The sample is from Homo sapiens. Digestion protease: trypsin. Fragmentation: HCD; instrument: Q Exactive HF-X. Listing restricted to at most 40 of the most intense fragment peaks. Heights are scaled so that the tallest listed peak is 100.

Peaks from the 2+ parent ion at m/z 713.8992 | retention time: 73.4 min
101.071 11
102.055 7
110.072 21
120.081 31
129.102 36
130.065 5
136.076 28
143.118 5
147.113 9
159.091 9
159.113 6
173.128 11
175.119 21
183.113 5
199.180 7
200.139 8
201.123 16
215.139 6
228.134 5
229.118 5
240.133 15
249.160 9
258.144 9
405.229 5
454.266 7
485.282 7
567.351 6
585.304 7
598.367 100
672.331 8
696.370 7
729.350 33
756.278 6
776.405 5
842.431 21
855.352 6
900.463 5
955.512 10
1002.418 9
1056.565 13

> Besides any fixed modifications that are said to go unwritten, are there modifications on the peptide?
No, there is none to report.

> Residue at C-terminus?
Arginine (R)

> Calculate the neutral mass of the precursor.
(m/z − 1.00728) × 2 = 1425.784 Da.

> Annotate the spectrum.
175.119: y1 +R, 585.304: y5, 672.331: y6 +S, 729.350: y7 +G, 842.431: y8 +L, 955.512: y9 +I, 1056.565: y10 +T, 258.144: b3 +GSL, 240.133: b3-H2O, 454.266: b5-H2O, 567.351: b6-H2O, 102.055: E immonium

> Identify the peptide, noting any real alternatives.
GSLLTILGSPSPER (secure)